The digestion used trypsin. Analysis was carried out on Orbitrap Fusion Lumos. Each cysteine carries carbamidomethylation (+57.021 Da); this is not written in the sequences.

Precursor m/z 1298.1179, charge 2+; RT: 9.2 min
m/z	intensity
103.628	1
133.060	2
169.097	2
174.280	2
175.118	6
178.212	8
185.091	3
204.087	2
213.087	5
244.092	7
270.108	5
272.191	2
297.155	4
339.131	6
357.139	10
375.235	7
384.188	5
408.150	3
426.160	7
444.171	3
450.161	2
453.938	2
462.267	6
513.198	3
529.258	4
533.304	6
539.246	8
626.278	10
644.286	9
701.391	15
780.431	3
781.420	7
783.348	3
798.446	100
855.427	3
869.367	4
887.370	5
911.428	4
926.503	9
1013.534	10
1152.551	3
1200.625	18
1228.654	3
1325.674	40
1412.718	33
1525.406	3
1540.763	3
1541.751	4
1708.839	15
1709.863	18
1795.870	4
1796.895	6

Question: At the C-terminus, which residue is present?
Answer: Arginine (R)

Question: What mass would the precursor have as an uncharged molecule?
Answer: The neutral mass is 2594.221 Da, from (m/z − 1.00728) × 2.

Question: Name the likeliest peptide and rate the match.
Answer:
1) DQPDGSSLSPAQSPSQSQPPAASSLR, firm

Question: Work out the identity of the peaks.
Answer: y1 (175.118) | y3 (375.235) | y4 (462.267) | y5 (533.304) | y7 (701.391) | y8 (798.446) | y9 (926.503) | y10 (1013.534) | y13 (1325.674) | y14 (1412.718) | y15 (1540.763) | y17 (1708.839) | y18 (1795.870) | b2 (244.092) | b5 (513.198) | b9 (887.370) | y8-H2O (780.431) | y8-NH3 (781.420) | b9-H2O (869.367) | internal PA (169.097) | internal SP (185.091) | internal PD (213.087) | internal PDG (270.108) | internal PAQ (297.155) | internal PDGS (357.139) | internal SPAQ (384.188) | internal PDGSS (444.171)